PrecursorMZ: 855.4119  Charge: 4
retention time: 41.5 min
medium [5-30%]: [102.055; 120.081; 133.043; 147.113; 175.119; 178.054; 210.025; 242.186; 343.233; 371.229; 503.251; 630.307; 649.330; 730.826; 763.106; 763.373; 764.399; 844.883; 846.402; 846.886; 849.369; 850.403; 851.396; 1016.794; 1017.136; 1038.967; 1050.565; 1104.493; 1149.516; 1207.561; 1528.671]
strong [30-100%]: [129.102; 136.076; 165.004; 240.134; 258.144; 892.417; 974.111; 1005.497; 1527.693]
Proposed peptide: GTVIKPPVEEYEEMKSSYC[+57.0215]SVIENMNKEK
Probability correct: 90%
Mods: carbamidomethylation on C19; Elemental formula: C147H236N36O51S3; Calculated monoisotopic mass: 3417.6142 Da; Error: +1.2 ppm; Share of listed intensity explained: 67%; Cleavages seen: 11 of 28; Source protein: Ankycorbin (RAI14, Q9P0K7); Measured neutral mass: 3417.618 Da; Order not shown by the fragments: G1-V3, P6-E10, Y11-E12, E13-K15, S16-V21, M25-E28
Annotated peaks: 102.055 imm(E), 129.102 y(1)-H2O+, 133.043 imm(C(cam)), 136.076 imm(Y), 147.113 y(1)+, 240.134 b(3)-H2O+, 242.186 internal IK, 258.144 b(3)+, 343.233 a(4)+, 371.229 b(4)+, 503.251 y(8)++, 649.330 y(5)+, 763.373 y(6)+, 844.883 y(14)++, 892.417 y(7)+, 974.111 y(24)+++, 1005.497 y(8)+, 1016.794 y(25)+++, 1017.136 y(25)+++ isotope, 1038.967 y(17)++, 1050.565 b(10)+, 1149.516 b(20)-NH3++, 1207.561 b(21)++

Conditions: This sample is of Homo sapiens origin. Conditions of this sample: strain: HUVEC; material: endothelial cell lysate immunoprecipitate; method: nanoLC-MS/MS Q Exactive, label-free DDA. Digestion enzyme: trypsin. Fragmentation technique: HCD.